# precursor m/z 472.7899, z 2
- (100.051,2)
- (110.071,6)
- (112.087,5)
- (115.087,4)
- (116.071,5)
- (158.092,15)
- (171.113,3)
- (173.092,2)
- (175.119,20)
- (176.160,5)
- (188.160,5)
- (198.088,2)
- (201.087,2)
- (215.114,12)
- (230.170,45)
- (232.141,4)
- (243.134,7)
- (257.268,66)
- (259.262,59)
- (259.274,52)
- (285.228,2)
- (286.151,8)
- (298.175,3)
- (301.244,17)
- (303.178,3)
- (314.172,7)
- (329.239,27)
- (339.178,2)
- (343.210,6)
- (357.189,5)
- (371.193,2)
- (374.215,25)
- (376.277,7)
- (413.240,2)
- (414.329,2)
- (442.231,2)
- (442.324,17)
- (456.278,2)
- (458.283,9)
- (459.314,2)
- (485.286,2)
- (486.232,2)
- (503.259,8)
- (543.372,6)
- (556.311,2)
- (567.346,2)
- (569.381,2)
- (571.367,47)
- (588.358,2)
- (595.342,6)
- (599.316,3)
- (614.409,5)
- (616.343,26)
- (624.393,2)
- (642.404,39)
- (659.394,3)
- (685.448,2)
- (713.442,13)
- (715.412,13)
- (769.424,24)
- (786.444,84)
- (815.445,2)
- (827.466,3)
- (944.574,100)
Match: [TMT6plex]-VIEAAGR
Probability correct: 0.99
Modifications: a TMT 6/10/11-plex tag on the N-terminus
Error: -0.1 ppm
Bonds covered: 6 of 6
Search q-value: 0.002
Source protein: Spore coat protein GerQ (gerQ, P39620)
Position in protein: 131-137
Protein's organism: Bacillus subtilis
Precursor neutral mass: 943.565 Da
Termini: one end was not made by the enzyme
Stretches of unproven order: none
Labelled peaks:
R-NH3 immonium: 112.09
y1-NH3: 158.09
y1: 175.12
y2-NH3: 215.11
whole tag: 230.17
y2: 232.14
y3-NH3: 286.15
a1: 301.24
y3: 303.18
IEA internal: 314.17
b1: 329.24
y4-NH3: 357.19
y4: 374.22
a2: 414.33
b2: 442.32
y5-NH3: 486.23
y5: 503.26
a3: 543.37
b3: 571.37
y6-NH3: 599.32
a4: 614.41
y6: 616.34
b4-H2O: 624.39
b4: 642.40
a5: 685.45
b5: 713.44
p: 944.57

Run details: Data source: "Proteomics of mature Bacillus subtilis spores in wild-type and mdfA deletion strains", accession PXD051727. Organism: Bacillus subtilis PY79. The digesting enzyme was trypsin. Measured on Orbitrap Fusion.